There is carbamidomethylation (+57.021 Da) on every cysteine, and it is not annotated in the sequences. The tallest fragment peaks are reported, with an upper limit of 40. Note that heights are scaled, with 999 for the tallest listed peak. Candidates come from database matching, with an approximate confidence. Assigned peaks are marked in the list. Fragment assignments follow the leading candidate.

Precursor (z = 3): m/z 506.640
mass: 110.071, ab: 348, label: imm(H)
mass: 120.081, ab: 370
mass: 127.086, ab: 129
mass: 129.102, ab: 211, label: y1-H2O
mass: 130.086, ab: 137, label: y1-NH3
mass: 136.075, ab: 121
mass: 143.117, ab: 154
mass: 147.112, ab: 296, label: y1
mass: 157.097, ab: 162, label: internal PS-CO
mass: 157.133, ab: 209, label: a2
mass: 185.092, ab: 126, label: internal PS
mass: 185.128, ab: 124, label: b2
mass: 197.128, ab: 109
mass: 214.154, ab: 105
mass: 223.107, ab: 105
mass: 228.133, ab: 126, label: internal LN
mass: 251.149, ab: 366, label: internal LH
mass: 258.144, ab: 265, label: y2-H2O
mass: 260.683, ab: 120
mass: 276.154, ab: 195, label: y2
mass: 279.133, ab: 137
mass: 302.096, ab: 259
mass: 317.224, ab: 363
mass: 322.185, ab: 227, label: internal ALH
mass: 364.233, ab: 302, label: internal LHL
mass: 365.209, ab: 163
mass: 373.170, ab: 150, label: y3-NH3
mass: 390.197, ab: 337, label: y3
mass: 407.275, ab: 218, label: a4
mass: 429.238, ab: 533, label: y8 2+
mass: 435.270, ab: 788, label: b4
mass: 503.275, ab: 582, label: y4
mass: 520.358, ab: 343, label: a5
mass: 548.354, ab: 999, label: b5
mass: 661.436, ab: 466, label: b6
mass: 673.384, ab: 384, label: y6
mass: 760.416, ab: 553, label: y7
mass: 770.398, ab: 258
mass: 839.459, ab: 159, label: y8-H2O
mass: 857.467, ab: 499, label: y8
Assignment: IALHLIPSGILNEK
Est. probability: 99%
Lower-ranked matches: none
Theoretical neutral mass: 1516.8977 Da
Matched intensity: 79%
Cleavages seen: 10 of 13
Source protein: Adenylosuccinate synthetase (purA, P21900)
Measured neutral mass: 1516.898 Da
Stretches of unproven order: I1-A2, L3-H4, G9-I10

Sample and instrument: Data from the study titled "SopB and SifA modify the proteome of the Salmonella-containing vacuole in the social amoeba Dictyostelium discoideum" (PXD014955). The study covers Dictyostelium discoideum and Salmonella enterica subsp. enterica serovar Typhimurium str. 14028S. Recorded for this sample: fraction: gel slice 6. Digestion protease: trypsin. The measurements used Q Exactive as the mass spectrometer and HCD for fragmentation.